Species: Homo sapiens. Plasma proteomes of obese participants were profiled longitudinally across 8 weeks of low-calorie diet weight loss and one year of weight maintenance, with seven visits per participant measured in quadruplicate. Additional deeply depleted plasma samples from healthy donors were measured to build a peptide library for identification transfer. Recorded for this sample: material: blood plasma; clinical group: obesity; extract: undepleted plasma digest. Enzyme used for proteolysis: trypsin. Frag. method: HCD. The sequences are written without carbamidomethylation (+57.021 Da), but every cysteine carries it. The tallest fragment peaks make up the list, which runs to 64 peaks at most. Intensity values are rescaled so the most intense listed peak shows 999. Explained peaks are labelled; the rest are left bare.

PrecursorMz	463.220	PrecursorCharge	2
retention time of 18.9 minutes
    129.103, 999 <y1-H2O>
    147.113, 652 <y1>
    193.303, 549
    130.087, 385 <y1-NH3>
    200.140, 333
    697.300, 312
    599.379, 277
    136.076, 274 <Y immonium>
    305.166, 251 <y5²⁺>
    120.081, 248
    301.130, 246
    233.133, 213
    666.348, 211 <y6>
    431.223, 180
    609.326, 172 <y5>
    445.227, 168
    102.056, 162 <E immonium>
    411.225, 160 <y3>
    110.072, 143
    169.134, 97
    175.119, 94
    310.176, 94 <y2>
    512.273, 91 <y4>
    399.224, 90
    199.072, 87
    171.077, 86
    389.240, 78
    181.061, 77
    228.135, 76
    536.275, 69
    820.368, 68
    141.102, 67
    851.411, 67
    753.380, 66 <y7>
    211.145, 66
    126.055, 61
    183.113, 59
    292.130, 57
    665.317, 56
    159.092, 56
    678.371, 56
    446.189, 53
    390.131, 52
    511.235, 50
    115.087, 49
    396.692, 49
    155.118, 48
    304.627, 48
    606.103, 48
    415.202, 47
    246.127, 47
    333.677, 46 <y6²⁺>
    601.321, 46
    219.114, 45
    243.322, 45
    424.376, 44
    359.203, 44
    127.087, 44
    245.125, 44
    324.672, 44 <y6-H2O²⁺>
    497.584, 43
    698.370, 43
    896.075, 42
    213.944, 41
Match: [Carbamyl]-ESGPTTYK - fairly confident, 90%
Mods: carbamylation on the N-terminus
Molecular formula: C39H60N10O16
Calculated mass: 924.4189 Da
Share of listed intensity explained: 42%
Neutral mass: 924.425 Da
Order not fixed by the main ion series: none